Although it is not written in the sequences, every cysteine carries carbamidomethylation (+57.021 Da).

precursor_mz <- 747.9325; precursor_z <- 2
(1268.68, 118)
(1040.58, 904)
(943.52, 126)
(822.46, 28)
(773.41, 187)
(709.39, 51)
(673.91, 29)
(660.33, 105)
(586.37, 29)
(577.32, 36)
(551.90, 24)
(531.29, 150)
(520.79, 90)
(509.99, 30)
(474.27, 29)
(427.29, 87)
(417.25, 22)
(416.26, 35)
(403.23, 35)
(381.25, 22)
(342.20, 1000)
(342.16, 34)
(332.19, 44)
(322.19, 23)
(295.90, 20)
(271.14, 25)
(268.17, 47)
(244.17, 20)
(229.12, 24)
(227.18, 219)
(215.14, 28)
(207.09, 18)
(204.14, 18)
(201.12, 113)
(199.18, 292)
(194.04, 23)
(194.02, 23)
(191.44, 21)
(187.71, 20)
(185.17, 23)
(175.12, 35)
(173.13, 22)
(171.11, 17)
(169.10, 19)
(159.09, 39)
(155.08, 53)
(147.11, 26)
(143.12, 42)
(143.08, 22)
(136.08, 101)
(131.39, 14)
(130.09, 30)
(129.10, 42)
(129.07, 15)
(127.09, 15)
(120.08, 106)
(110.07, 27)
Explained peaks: {"342.20": "b(3)", "1040.58": "y(11)", "199.18": "a(2)", "227.18": "b(2)", "773.41": "y(8)", "531.29": "y(6)", "943.52": "y(10)", "1268.68": "y(13)", "201.12": "int(LD-28)", "660.33": "y(7)", "520.79": "y(11)^2", "155.08": "int(PG)", "268.17": "int(LPG)", "332.19": "y(3)", "129.10": "y(1)-18", "143.12": "int(GI-28)", "577.32": "y(12)^2", "403.23": "y(4)", "130.09": "y(1)-17", "474.27": "y(5)", "147.11": "y(1)", "229.12": "int(LD)", "381.25": "int(LPGI)", "143.08": "int(AA)", "204.14": "y(2)", "171.11": "int(GI)", "129.07": "int(GA)", "127.09": "int(PG-28)"}
First choice: LLDLPGIIEGAAQGK (prob. 99%)
Precursor error: +3.4 ppm; Backbone bonds with an ion: 12 of 14; Precursor neutral mass: 1493.850 Da

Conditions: Sampled organism(s): Homo sapiens. Precursors were fragmented using HCD.